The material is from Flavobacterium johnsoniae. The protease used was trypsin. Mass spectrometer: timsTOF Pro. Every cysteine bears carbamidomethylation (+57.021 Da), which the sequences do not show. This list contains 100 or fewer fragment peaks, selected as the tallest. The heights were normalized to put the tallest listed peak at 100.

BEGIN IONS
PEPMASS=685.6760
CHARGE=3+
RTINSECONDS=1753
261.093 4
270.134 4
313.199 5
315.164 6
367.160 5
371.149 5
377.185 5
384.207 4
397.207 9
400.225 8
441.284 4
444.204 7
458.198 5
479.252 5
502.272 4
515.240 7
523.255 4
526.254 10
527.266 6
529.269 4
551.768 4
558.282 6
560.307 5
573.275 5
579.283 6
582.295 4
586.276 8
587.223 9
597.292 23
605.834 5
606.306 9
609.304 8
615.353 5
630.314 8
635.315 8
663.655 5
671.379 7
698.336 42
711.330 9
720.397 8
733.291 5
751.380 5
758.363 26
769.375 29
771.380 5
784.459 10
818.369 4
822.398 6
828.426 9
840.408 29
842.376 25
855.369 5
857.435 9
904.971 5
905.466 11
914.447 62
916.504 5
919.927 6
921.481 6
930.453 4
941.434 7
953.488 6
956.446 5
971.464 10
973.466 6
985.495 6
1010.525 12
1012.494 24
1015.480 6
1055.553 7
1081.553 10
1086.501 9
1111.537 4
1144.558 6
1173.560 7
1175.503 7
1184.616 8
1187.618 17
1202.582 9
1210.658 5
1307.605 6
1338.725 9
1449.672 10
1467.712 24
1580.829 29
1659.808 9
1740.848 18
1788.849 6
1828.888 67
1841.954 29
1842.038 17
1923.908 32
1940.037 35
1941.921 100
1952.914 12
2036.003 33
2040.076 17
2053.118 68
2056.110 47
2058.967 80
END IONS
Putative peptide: LNSCLEEKAGLAATAESYK
Chance of being right: 0.99
Modified residues: only the fixed ones; Formula: C87H143N23O32S; Explained intensity: 35%; Bonds covered: 14 of 18; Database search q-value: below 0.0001; Stretches of unproven order: E6-K8, S17-K19
Fragment annotation:
1941.921: y18
914.447: y17 2+
698.336: y6
1923.908: y18-H2O
840.408: y8
1580.829: y15
769.375: y7
1467.712: y14
597.292: y5
1740.848: y16
1010.525: y10
526.254: y4
971.464: y18 2+
1081.553: y11
397.207: y3
635.315: b12-NH3 2+
822.398: y8-H2O
315.164: b3
953.488: y9
579.283: y5-H2O
956.446: b8-H2O
523.255: b9 2+
551.768: b10 2+